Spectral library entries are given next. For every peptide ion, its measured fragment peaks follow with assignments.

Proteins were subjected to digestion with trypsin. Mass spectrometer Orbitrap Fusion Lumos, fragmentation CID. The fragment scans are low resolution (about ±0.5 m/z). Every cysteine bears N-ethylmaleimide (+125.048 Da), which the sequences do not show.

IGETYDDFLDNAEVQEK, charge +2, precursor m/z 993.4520
358.14 12
386.06 15 y3-H2O
387.05 21 y3-NH3
403.93 14 y3
475.20 11
490.07 14
491.97 9
503.06 37 y4
510.28 12
546.19 10 b5-H2O
558.95 10
566.03 12
579.07 15
588.02 12
590.27 12
594.05 13
605.04 12
612.30 15
624.26 11
632.22 28 y5
634.96 10
639.24 9
644.91 9
646.11 13
679.04 16 b6
681.13 21
685.33 11
688.11 10
693.23 22
694.13 11
695.43 12
698.08 10
703.04 28
706.12 14
707.10 17
708.03 16
711.22 61
715.08 9
731.39 9
747.33 15
764.04 11
776.02 30
779.19 13
781.70 10
793.84 44
794.51 21
795.51 10
812.19 50
817.18 47 y7
847.27 34
852.75 18
859.34 14
860.80 11
863.97 11
864.95 9
870.13 10
876.22 12
877.19 9
878.27 47
880.37 10
886.30 10
887.21 11
888.14 14
904.23 31
908.39 9 y15 2+
913.89 10
923.04 16
932.16 99 y8
936.80 12 y16 2+
941.25 22 b8
948.33 19
957.37 31
958.41 12
961.42 17
963.45 11
965.17 19
970.82 16
975.27 100
976.25 56
984.12 15
1036.44 11 b9-H2O
1045.45 72 y9
1054.19 16 b9
1054.83 10
1098.52 22
1151.12 10
1169.44 22 b10
1192.55 53 y10
1283.49 10 b11
1307.54 33 y11
1354.30 15 b12
1422.74 69 y12
1465.63 12
1466.71 9
1483.46 20 b13
1565.35 15
1582.54 19 b14
1585.55 24 y13
1686.68 9 y14
1710.28 13
Posterior probability: 0.99

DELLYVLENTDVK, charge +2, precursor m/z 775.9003
358.17 28
359.03 23
361.24 17
470.90 37 b4
472.16 27
568.89 15
576.00 42 y5
587.82 15
593.30 15
607.00 22
616.09 23 b5-H2O
618.05 17
625.45 16
634.00 45 b5
643.37 22
645.20 30
649.04 16
658.46 14
661.56 16
662.63 17
668.49 16
674.60 81
675.66 21
687.10 24
688.10 19
690.11 19
699.16 24
705.13 71 y6
710.04 25
716.64 15
719.61 14
721.20 17
722.36 16
723.01 41
725.51 23
731.98 45
733.15 72 b6
735.81 15
737.89 87
742.97 15
749.76 19
754.93 41
760.51 91
762.49 26
763.52 25
764.21 15
766.79 69 precursor-H2O 2+
788.81 16
799.99 17
811.18 20
818.25 82 y7
819.29 15 y7 isotope
822.66 19
828.05 19
830.17 19
839.19 15
846.20 54 b7
861.19 24
871.87 17
879.60 15
899.56 23
901.85 16
903.98 18
910.00 15
910.93 31
911.85 17
913.66 16
917.46 43 y8
923.86 22
928.26 34
936.46 16
937.18 19
942.14 21
946.22 20
948.30 17
966.20 17
975.36 28 b8
983.42 33
984.43 26
989.72 30
994.72 26
1002.12 18
1011.09 17
1012.42 17
1013.52 20
1015.95 19
1049.22 17
1049.93 15
1055.67 15
1061.30 14
1071.04 16
1079.25 17
1080.35 100 y9
1106.62 34
1113.35 26
1192.38 16
1193.49 17 y10
1305.45 17 b11
1348.63 32
1404.54 38 b12
Posterior probability: 0.99

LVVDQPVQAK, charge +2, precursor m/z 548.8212
185.18 13 a2
187.18 2
213.17 27 b2
215.16 2
218.20 5 y2
267.14 3
300.12 1
312.14 8 b3
329.25 1
335.58 3 y6 2+
343.18 3
346.20 6 y3
371.21 1
409.36 2
425.17 1
427.23 10 b4
433.80 3
441.86 1
442.67 36 y8 2+
444.99 2
453.06 1
456.08 4
476.96 1
478.73 1
484.87 3
485.92 4
486.63 2
492.12 6
500.82 1
504.23 2
505.84 2
509.98 1
516.26 2
524.05 2
524.89 1
526.75 2
527.58 1
530.96 6
533.37 2
536.43 5
537.12 3 b5-H2O
538.06 2
539.74 27 precursor-H2O 2+
542.24 23 y5
555.11 6 b5
556.13 1 b5 isotope
568.26 2
572.34 2
587.98 3
626.08 1
627.06 2
636.82 5
637.67 3
639.20 1
648.31 1
652.26 2 b6
653.30 7 y6-NH3
661.19 1
661.94 3
662.60 5
669.57 1
670.27 13 y6
672.71 11
688.15 7
718.95 2
721.23 1
722.12 1
728.12 31
729.35 13
730.60 2
733.23 1
737.75 13
739.15 3
740.25 2
751.23 4 b7
785.22 43 y7
850.38 1
851.36 3
852.38 4
865.94 1
867.12 2
868.13 1
879.38 13 b8
884.24 100 y8
885.70 4
950.28 3
Posterior probability: 0.99

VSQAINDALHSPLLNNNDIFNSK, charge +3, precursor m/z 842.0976
432.02 28
570.17 43
571.34 43
585.08 23
608.04 25
642.87 27
660.02 37
663.11 25
664.74 23
670.86 30
673.47 26
692.31 23
694.78 26 y12 2+
710.74 23
720.25 56
723.03 30
727.12 23
728.79 31
730.16 53
734.71 28
740.90 41
741.97 23
750.71 24
759.82 27
773.98 33
776.78 31
777.82 29
778.81 24
779.88 46
784.48 59
785.32 43
787.52 50 b15 2+
789.52 57
792.13 38
792.82 28
797.36 26
803.10 25
805.24 23
806.41 48
812.07 28
814.08 26
819.56 22
823.41 43
824.16 56
824.82 26
830.21 31
832.56 30
833.50 57
867.94 24
869.10 36
877.07 25
886.44 28
891.16 26
898.58 26
899.43 26
907.74 26
924.28 24
925.35 26
941.17 39
941.90 27
947.44 79
950.31 41
951.33 47 y8
952.33 32 y8 isotope
953.66 79
956.35 83 y17 2+
979.73 36
985.58 67
989.35 23
990.38 31
991.45 23
996.55 37
1004.53 28
1006.50 47
1012.71 26
1013.59 61 y18 2+
1015.22 41
1023.09 23
1027.52 72
1044.26 25
1047.33 23
1060.08 33
1065.40 100 y9
1069.83 32
1070.54 23 y19 2+
1075.20 22
1089.08 40 b20 2+
1105.58 86 y20 2+
1112.48 33
1124.09 39
1132.44 34
1146.42 36 b21 2+
1152.46 29
1154.30 31
1155.35 25
1169.44 30
1178.80 27
1213.46 30 y22 2+
1324.61 38
1325.50 50
Posterior probability: 0.99

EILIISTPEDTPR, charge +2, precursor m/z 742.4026
243.07 5 b2
246.32 4
329.04 4
338.22 9 b3-H2O
355.42 5
356.20 18 b3
373.20 7 y3
414.12 5
422.95 5
441.18 5 a4
451.12 13 b4-H2O
469.22 30 b4
475.67 4
481.50 4
498.05 4
514.18 5
519.98 4
525.92 5
536.19 4
556.11 8
561.16 6
564.25 17 b5-H2O
577.12 11
582.22 37 b5
595.78 8
599.20 4 y5-H2O
612.16 5
613.15 5
614.14 4
615.91 5
616.99 7
621.07 11
622.14 5
627.88 5
629.04 4
633.06 7
634.05 7
634.92 15
636.26 4
639.25 15
641.08 5
649.18 5
650.19 4
656.98 5
662.32 4
669.32 20 b6
671.13 8
677.94 6
680.11 4
696.09 6
703.90 6
714.29 87 y6
715.73 9
718.13 4
721.51 5
724.25 100
726.03 13
730.92 5
733.15 34 precursor-H2O 2+
734.28 6
748.23 10
749.38 5
750.16 4
750.95 7
752.17 23
770.35 15 b7
782.89 4
815.18 49 y7
826.10 6
847.55 10
848.35 5
849.20 6
850.19 10
851.29 10
858.27 6
865.98 8
902.31 87 y8
903.66 4
920.45 10
922.97 4
940.72 4
953.09 5
955.55 7
979.58 5
984.25 7
997.29 6
1006.96 4
1015.32 83 y9
1051.46 6
1053.36 5
1054.49 6
1068.49 6
1108.48 4
1111.43 5
1128.48 16 y10
1140.42 4
1141.17 5
1238.28 5
1254.63 16
1255.47 5
Posterior probability: 0.99